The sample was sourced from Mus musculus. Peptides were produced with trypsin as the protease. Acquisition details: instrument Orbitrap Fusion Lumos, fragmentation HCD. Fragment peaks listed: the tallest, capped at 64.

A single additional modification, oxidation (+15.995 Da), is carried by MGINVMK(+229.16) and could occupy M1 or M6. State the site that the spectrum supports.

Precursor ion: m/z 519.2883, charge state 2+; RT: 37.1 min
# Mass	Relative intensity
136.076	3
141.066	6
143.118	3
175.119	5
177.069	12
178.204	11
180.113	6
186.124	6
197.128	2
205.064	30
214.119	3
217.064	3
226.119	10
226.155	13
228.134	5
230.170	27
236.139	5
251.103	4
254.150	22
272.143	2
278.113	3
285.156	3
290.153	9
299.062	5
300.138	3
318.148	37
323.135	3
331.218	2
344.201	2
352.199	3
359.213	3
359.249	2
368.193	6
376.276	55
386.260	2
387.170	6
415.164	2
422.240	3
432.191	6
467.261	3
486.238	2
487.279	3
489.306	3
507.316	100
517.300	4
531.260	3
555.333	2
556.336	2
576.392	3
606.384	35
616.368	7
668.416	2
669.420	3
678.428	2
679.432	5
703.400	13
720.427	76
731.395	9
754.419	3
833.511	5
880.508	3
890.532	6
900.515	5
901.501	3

The fragment evidence, b3 at 318.148, y2 at 507.316 and y4 at 720.427, agrees with M1 but not with M6. The modified residue is M1: M(+15.99)GINVMK(+229.16).

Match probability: 0.99
Interpreted peaks: 376.276: y1, 507.316: y2, 606.384: y3, 720.427: y4, 833.511: y5, 890.532: y6, 205.064: b2, 318.148: b3, 432.191: b4, 531.260: b5, 359.249: y1-NH3, 489.306: y2-H2O, 703.400: y4-NH3, 141.066: b2-CH4SO, 254.150: b3-CH4SO, 300.138: b3-H2O, 368.193: b4-CH4SO, 415.164: b4-NH3, 467.261: b5-CH4SO, 177.069: a2, 290.153: a3, 186.124: NV-CO internal, 214.119: NV internal, 228.134: IN internal, 285.156: GIN internal, 230.170: intact tag